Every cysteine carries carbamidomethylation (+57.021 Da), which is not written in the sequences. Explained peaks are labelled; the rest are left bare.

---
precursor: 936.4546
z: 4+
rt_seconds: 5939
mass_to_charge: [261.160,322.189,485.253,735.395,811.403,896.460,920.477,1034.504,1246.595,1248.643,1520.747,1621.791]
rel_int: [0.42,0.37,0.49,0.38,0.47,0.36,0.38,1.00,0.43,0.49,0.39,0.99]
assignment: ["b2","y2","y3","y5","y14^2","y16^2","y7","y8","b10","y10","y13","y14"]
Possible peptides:
1. FIENEEGKWLYLGEDGAAVTGSQTINGQHLYFR | 0.90
Elemental formula: C169H248N44O53
Theoretical neutral mass: 3741.8063 Da
Intensity explained: 100%
Bonds covered: 11 of 32
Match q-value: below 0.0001
Protein: Glucosyltransferase-I (gtfB, P08987)
Location: 1217-1249
Taxon: Streptococcus mutans

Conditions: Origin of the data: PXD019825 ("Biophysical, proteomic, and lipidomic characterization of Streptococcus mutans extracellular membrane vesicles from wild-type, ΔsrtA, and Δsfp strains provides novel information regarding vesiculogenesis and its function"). This one is from Streptococcus mutans serotype C. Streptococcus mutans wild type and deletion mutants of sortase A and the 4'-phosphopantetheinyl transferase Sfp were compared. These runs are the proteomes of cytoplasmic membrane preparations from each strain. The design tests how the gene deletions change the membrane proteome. The sample: material: cytoplasmic membrane; medium: Terleckyj defined medium; genotype: sfp deletion. For digestion, trypsin was used. Source instrument: Q Exactive HF.